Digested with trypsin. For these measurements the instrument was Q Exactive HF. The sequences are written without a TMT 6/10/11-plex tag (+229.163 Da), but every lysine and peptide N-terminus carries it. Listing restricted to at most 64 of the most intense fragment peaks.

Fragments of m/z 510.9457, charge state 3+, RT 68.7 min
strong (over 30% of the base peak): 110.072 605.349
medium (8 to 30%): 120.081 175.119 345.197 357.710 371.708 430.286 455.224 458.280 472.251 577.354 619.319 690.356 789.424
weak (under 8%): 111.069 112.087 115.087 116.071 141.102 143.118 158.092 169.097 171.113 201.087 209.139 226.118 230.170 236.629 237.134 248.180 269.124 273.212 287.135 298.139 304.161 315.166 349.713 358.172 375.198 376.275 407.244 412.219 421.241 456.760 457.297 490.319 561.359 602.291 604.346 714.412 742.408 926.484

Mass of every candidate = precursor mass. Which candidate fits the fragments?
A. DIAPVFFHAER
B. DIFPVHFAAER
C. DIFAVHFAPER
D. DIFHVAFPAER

D = DIFHVAFPAER. Tally of matched b and y ions: 5 for A, 7 for B, 10 for C and 16 for D.

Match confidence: 99%
Interpreted peaks:
110.072: imm(H)
112.087: imm(R-NH3)
120.081: imm(F)
141.102: PA-CO internal
143.118: VA-CO internal
158.092: y1-NH3
169.097: PA internal
171.113: VA internal
175.119: y1
201.087: AE internal
209.139: HV-CO internal
230.170: whole tag
236.629: y4 2+
237.134: HV internal
287.135: y2-NH3
298.139: PAE internal
304.161: y2
345.197: b1
358.172: y3-NH3
371.708: b4 2+
375.198: y3
421.241: b5 2+
430.286: a2
455.224: y4-NH3
456.760: b6 2+
458.280: b2
472.251: y4
577.354: a3
602.291: y5-NH3
605.349: b3
619.319: y5
690.356: y6
714.412: a4
742.408: b4
789.424: y7
926.484: y8